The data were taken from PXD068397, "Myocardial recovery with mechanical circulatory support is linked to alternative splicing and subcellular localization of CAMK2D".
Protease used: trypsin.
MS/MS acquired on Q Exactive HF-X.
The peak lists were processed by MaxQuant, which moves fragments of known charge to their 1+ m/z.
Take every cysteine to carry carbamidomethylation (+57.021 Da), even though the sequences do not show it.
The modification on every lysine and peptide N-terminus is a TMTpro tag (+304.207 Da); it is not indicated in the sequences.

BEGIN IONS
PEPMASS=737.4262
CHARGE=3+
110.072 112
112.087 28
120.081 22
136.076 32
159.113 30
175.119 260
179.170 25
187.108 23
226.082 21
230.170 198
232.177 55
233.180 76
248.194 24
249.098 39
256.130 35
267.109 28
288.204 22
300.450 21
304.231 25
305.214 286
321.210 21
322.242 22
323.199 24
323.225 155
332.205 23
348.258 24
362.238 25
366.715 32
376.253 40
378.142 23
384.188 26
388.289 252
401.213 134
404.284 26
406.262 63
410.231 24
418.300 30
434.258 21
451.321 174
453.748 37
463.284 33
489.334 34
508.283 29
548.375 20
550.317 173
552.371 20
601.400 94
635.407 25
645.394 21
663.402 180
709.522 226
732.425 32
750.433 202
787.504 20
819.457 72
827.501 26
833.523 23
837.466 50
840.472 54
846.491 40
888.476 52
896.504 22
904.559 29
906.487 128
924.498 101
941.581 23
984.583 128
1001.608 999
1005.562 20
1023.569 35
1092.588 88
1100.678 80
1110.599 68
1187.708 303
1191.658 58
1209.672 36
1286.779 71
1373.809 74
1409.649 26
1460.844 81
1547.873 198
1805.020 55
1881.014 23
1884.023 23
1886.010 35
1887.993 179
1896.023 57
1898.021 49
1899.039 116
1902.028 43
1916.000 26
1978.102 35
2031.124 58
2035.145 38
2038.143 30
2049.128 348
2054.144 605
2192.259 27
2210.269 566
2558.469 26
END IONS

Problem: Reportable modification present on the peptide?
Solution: No, nothing to report.

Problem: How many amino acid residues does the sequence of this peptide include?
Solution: The peptide has 16 residues.

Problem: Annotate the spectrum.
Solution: 175.12 = y1; 401.21 = y3; 833.52 = y4; 904.56 = y5; 1001.61 = y6; 1100.68 = y7; 1187.71 = y8; 1286.78 = y9; 1373.81 = y10; 1460.84 = y11; 1547.87 = y12; 1805.02 = y15; 406.26 = b1; 463.28 = b2; 550.32 = b3; 663.40 = b4; 750.43 = b5; 837.47 = b6; 924.50 = b7; 1023.57 = b8; 1110.60 = b9; 1209.67 = b10; 384.19 = y3-NH3; 984.58 = y6-NH3; 645.39 = b4-H2O; 732.43 = b5-H2O; 819.46 = b6-H2O; 906.49 = b7-H2O; 1005.56 = b8-H2O; 1092.59 = b9-H2O; 1191.66 = b10-H2O; 635.41 = a4; 896.50 = a7; 2210.27 = precursor; 159.11 = int(SV-CO); 187.11 = int(SV); 601.40 = int(PAK); 827.50 = int(PAKPE); 112.09 = immonium R-NH3; 305.21 = intact tag

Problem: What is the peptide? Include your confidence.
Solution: TGSISSSVSVPAKPER
ID confidence: 99%

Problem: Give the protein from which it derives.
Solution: Zinc finger CCCH domain-containing protein 14 (ZC3H14, Q6PJT7), residues 325 to 340.

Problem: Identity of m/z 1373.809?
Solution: The m/z 1373.809 peak is y10, meaning the last 10 residues (SVSVPAKPER), charge 1+.

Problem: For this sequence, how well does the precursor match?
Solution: The error is +0.2 ppm, given a calculated m/z of 737.4261.

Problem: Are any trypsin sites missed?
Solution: None present.